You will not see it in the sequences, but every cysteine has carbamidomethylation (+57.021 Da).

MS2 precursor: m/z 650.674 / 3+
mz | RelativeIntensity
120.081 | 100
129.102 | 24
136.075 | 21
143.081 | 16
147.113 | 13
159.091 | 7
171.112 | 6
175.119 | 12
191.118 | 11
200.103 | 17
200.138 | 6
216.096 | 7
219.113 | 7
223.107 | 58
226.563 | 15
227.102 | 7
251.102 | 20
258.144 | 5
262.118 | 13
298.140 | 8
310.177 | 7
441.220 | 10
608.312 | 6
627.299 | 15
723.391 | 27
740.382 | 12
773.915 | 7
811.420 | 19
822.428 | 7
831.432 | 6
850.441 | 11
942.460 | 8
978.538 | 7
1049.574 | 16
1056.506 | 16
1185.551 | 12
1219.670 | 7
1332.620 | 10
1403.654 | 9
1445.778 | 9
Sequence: AAFNTPEAVAKLEWFQK
Estimated probability: 99%
Modifications: none | Molecular formula: C92H136N22O25 | Monoisotopic mass: 1949.0047 Da | Share of listed intensity explained: 55% | Protein's organism: Fervidobacterium pennivorans | Order taken from the database: F3-N4, P6-E7, A8-V9, L12-E13, W14-Q16
Peak assignments: immonium F 120.08; y1-H2O 129.10; b2 143.08; y1 147.11; immonium W 159.09; AV internal 171.11; AF-CO internal 191.12; AK internal 200.14; NT internal 216.10; AF internal 219.11; PE internal 227.10; y2-NH3 258.14; FN internal 262.12; PEA internal 298.14; y4 608.31; y12++ 723.39; y13++ 773.92; y14-NH3++ 822.43; y6 850.44; y7 978.54; y8 1049.57; y10 1219.67; y12 1445.78
Likely also present: SYAQVAFENMALWHER (3+, m/z 651.31): y1 175.12; b2 251.10; y3 441.22; y4 627.30; y5 740.38; y6 811.42; y7 942.46; y8 1056.51; y9 1185.55; y10 1332.62; y11 1403.65

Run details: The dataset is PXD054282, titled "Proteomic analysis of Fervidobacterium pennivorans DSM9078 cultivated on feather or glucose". The specimen is from Fervidobacterium pennivorans DSM 9078. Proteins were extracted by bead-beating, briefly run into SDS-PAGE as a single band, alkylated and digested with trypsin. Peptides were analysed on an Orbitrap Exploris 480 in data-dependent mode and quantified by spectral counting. Conditions of this sample: strain: DSM 9078; genome: CP003260. Digestion enzyme: trypsin. Instrument of acquisition: Orbitrap Exploris 480.